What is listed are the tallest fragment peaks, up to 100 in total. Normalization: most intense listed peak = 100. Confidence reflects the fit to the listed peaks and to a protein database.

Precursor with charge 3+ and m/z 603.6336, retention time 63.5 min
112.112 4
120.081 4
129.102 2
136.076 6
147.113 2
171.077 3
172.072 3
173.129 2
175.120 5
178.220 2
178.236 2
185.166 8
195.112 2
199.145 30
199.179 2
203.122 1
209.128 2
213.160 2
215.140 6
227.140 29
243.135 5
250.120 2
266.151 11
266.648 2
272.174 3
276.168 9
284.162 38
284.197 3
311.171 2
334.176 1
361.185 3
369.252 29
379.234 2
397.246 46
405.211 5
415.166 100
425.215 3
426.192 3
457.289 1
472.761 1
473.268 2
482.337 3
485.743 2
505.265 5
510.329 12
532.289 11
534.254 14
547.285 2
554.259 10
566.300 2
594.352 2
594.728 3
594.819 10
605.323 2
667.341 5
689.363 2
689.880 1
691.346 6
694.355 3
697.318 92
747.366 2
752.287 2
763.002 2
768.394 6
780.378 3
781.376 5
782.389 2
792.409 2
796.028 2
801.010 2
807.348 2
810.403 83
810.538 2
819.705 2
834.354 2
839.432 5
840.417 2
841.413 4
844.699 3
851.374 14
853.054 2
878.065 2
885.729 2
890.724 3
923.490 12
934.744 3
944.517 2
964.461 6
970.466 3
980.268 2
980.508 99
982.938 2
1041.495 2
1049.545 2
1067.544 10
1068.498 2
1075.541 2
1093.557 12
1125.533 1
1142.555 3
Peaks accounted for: y1 +R 175.120; y3 +YS 425.215; y4 +E 554.259; y5 +I 667.341; y5++ 334.176; y6 +T 768.394; y7 +A 839.432; b5 566.300; b6 +Q 694.355; b7 +F 841.413; b8 +E 970.466; b8++ 485.743; b9 +A 1041.495; b10 +T 1142.555; b10-NH3 1125.533; a2 173.129; immonium F 120.081; immonium Y 136.076
Putative IDs:
  SLEHVQFEATIEYSR: 90%
Modified residues: none
Formula: C80H121N21O27
Calculated mass: 1807.8741 Da
Mass error: +2.7 ppm
Matched intensity: 7%
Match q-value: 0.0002
Source protein: Neuroendocrine convertase 1 (Pcsk1, P63239)
Protein positions: 503-517
Protein's organism: Mus musculus
Observed mass: 1807.879 Da
Stretches of unproven order: S1-V5, Y13-S14

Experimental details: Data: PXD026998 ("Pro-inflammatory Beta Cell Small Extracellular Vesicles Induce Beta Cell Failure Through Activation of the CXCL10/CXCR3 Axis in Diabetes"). Taxon: Mus musculus. Experimental condition: strain: MIN6; material: small extracellular vesicles from beta cells. enzyme=trypsin. Setup: Orbitrap Fusion Lumos, HCD.